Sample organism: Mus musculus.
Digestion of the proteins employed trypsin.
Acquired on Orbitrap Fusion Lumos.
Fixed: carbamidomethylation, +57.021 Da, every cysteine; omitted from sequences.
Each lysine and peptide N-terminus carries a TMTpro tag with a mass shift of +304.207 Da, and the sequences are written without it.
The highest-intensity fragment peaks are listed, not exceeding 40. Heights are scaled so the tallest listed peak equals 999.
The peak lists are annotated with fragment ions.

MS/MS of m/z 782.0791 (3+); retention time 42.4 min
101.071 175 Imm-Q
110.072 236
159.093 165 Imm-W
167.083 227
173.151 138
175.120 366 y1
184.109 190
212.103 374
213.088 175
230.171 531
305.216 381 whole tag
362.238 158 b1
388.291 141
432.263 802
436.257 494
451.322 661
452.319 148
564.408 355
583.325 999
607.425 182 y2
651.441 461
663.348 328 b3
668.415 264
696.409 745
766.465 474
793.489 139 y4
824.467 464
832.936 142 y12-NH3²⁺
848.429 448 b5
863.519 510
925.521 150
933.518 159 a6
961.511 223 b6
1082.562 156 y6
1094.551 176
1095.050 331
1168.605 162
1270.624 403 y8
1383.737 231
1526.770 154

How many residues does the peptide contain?
Residues: 15.

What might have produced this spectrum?
GWDQGLLGMCEGEKR, probability 99%

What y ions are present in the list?
y1, y2, y4, y6 and y8.

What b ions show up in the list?
b1, b3, b5 and b6.